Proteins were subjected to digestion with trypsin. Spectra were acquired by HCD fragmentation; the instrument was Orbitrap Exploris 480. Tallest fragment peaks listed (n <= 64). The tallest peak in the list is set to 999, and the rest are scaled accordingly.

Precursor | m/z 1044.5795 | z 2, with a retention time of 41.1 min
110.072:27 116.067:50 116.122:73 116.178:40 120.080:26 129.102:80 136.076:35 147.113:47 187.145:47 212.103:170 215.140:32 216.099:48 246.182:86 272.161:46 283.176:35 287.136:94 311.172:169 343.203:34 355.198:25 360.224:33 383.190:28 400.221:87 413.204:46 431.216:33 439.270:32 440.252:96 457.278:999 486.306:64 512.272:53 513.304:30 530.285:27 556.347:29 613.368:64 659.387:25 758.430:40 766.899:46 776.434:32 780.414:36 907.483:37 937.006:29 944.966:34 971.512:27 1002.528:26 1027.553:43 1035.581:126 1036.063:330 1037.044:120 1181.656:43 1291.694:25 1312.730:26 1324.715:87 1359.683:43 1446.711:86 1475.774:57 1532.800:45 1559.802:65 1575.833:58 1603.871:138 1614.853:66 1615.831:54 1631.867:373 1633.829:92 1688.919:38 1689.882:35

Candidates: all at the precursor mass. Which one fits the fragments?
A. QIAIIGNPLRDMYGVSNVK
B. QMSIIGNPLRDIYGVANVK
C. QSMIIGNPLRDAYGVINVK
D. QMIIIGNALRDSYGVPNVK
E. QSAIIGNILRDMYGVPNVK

Candidate E. Series b and y, matched ions: 4 for A, 5 for B, 8 for C, 12 for D and 21 for E.

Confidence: very likely
Fragment ions:
y1-H2O+ 129.102
imm(Y) 136.076
y1+ 147.113
PN internal 212.103
b2+ 216.099
y2+ 246.182
SAI internal 272.161
b3+ 287.136
VPN internal 311.172
y3-NH3+ 343.203
y3+ 360.224
b4-NH3+ 383.190
b4+ 400.221
y4-H2O+ 439.270
y4-NH3+ 440.252
y4+ 457.278
b5+ 513.304
y5+ 556.347
y6+ 613.368
b14++ 766.899
y7+ 776.434
y8+ 907.483
b18++ 971.512
p-NH3++ 1036.063
b11+ 1181.656
y11+ 1291.694
b13+ 1475.774
b14+ 1532.800
y14+ 1575.833
a15+ 1603.871
b15-NH3+ 1614.853
b15+ 1631.867
y15+ 1688.919